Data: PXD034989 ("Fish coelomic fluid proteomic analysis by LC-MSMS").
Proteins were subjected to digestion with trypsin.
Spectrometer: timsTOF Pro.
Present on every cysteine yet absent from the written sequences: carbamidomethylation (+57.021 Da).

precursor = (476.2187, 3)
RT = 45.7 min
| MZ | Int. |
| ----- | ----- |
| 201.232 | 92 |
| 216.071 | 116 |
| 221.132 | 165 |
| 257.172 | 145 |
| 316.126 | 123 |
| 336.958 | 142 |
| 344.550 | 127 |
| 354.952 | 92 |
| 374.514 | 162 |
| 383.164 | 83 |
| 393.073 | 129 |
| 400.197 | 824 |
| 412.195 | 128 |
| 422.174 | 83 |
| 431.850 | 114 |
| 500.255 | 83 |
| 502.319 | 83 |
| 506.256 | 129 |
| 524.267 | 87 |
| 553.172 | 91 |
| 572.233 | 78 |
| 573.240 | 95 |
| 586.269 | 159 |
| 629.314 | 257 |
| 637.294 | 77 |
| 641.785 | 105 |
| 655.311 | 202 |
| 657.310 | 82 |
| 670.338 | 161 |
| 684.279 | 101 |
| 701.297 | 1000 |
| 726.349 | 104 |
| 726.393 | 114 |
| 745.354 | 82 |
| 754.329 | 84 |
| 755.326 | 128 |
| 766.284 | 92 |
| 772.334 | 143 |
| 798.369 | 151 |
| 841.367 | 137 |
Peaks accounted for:
257.172: a2
383.164: b3-NH3
400.197: b3
506.256: y4-H2O
524.267: y4
586.269: b4
637.294: y5-H2O
655.311: y5
684.279: b5-NH3
701.297: b5
726.349: y6
754.329: b6-H2O
772.334: b6
841.367: y7
Top hit: RQDWDAMETFK, 99%
Matched intensity: 52%; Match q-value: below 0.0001